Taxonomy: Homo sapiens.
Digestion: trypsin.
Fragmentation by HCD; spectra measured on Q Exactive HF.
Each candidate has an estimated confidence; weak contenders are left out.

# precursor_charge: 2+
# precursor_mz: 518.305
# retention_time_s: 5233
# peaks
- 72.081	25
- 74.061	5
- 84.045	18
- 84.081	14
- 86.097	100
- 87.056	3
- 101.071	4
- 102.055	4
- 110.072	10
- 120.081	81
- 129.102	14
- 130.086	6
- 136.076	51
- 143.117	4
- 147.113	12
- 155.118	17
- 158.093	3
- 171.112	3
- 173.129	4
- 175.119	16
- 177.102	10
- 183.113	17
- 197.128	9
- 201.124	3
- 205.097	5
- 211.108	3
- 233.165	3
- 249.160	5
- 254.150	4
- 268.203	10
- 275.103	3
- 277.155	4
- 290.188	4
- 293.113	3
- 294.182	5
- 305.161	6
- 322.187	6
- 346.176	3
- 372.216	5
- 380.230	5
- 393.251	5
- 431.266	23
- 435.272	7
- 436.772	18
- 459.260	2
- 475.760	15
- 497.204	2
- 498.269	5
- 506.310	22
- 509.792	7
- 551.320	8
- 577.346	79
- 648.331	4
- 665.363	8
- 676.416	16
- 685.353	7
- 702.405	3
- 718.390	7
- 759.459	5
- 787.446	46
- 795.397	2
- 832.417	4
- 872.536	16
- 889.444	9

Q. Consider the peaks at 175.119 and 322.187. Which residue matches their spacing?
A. The spacing comes out at 147.068. That corresponds to phenylalanine (F), residue mass 147.068.

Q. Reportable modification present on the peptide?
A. Yes - dehydration on T3.

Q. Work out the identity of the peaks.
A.
y1 175.119
y2 322.187
y3 435.272
y4 506.310
y5 577.346
y6 676.416
y7 759.459
y7^2 380.230
y8 872.536
y8^2 436.772
b2 277.155
b4 459.260
y1-NH3 158.093
y2-NH3 305.161
a2 249.160
a4 431.266
precursor-NH3^2 509.792
int. VA-CO 143.117
int. T[Dehydrated]V-CO 155.118
int. VA 171.112
int. T[Dehydrated]V 183.113
int. LT[Dehydrated] 197.128
int. T[Dehydrated]VA 254.150
imm V 72.081
imm L/I 86.097
imm F 120.081
imm Y 136.076

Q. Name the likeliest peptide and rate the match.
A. YLT[Dehydrated]VAAIFR [fairly high, 90%]

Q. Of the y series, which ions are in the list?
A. y1, y2, y3, y4, y5, y6, y7 and y8.

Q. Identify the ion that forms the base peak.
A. The identity of the m/z 86.097 peak is imm L/I: the immonium ion of leucine or isoleucine.

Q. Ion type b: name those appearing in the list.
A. b2 and b4.

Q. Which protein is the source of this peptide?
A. Tubulin beta-2A chain (TUBB2A, Q13885), residues 310 to 318; number of other genes with the same peptide: 2.